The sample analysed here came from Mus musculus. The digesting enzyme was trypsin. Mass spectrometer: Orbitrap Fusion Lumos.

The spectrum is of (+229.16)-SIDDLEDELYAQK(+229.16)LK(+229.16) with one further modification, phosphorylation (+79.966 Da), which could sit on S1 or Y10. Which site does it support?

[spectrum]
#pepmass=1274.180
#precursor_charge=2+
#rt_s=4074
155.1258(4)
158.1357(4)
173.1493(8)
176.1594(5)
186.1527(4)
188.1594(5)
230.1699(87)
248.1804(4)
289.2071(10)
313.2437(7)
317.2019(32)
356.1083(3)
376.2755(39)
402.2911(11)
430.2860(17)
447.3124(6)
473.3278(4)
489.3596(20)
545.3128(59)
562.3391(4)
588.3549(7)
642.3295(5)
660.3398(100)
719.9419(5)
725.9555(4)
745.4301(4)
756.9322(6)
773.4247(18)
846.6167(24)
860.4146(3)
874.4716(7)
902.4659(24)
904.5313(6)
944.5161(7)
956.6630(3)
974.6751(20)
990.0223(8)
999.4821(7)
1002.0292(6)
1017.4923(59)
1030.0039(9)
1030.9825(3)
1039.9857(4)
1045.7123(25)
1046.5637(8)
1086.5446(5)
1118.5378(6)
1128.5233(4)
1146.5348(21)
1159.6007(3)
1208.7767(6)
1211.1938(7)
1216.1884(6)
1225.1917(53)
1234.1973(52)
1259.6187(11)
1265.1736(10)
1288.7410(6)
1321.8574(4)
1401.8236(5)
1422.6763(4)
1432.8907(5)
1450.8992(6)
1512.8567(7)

The modification sits at Y10, so the peptide is (+229.16)-SIDDLEDELY(+79.97)AQK(+229.16)LK(+229.16). Localization to Y10 is in line with b3 at 545.3128, b4 at 660.3398 and b7 at 1017.4923; localization to S1 is not.

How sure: confident
Fragment ions:
230.17,cleaved tag
289.21,a1
317.20,b1
376.28,y1
402.29,a2
430.29,b2
489.36,y2
545.31,b3
642.33,b4-H2O
660.34,b4
745.43,a5
756.93,y8-H2O^2
773.42,b5
846.62,y3
874.47,a6
902.47,b6
944.52,y11^2
956.66,y4-H2O
974.68,y4
999.48,b7-H2O
1002.03,y12^2
1017.49,b7
1030.00,b13^2
1045.71,y5
1086.54,b14^2
1118.54,a8
1128.52,b8-H2O
1146.53,b8
1225.19,parent-H3PO4^2
1259.62,b9
1265.17,parent-H2O^2
1288.74,y6
1401.82,y7
1512.86,y8-H2O